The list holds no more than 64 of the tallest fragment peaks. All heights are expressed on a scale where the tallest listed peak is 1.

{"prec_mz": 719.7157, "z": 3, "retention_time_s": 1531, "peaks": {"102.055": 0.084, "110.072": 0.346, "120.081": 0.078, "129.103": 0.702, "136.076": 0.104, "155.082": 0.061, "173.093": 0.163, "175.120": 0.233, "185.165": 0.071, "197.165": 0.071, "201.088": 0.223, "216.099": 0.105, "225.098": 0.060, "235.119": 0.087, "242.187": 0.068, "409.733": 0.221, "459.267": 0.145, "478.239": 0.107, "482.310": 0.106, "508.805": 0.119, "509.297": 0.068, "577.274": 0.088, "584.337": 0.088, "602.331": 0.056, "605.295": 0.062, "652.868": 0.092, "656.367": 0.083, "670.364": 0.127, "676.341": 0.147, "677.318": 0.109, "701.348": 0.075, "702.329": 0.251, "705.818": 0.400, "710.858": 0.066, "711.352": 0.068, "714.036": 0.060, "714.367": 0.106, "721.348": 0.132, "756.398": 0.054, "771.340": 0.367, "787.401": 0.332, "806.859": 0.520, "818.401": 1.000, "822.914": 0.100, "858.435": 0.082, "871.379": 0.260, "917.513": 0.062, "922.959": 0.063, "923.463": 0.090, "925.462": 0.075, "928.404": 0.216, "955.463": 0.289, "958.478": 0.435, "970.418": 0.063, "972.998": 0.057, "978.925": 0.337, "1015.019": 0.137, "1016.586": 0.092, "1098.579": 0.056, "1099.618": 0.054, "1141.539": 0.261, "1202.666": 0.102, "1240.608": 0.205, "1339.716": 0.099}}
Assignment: KLAEAAPHVVWHPGWMTAR (confidence 99%)
Modified residues: none
Formula: C100H149N29O23S
Calculated monoisotopic mass: 2156.1102 Da
Bonds covered: 14 of 18
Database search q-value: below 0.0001
Neutral mass: 2156.125 Da
Annotated peaks: 175.120 (y1 +R), 478.239 (y4 +MTA), 721.348 (y6 +GW), 818.401 (y7 +P), 955.463 (y8 +H), 1141.539 (y9 +W), 1240.608 (y10 +V), 787.401 (y13^2+ +PHV), 822.914 (y14^2+ +A), 858.435 (y15^2+ +A), 922.959 (y16^2+ +E), 958.478 (y17^2+ +A), 1015.019 (y18^2+ +L), 242.187 (b2 +KL), 584.337 (b6), 409.733 (b8^2+ +PH), 917.513 (b9 +V), 459.267 (b9^2+), 1016.586 (b10 +V), 508.805 (b10^2+), 1202.666 (b11 +W), 1339.716 (b12 +H), 670.364 (b12^2+), 714.036 (parent-17^3+), 155.082 (int PG), 173.093 (int TA), 201.088 (int AE), 235.119 (int PH), 756.398 (int PHVVWH), 102.055 (E immonium), 110.072 (H immonium), 714.367 (parent-17^3+ iso1), 923.463 (y16^2+ iso1)

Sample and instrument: The study covers Nitratidesulfovibrio vulgaris str. Hildenborough and Methanococcus maripaludis S2. Experimental condition: material: whole cells; medium: CCMA medium, anaerobic, 37 °C; time: stationary phase. For digestion, trypsin was used. The instrument was Orbitrap Exploris 480, and the fragmentation method was HCD.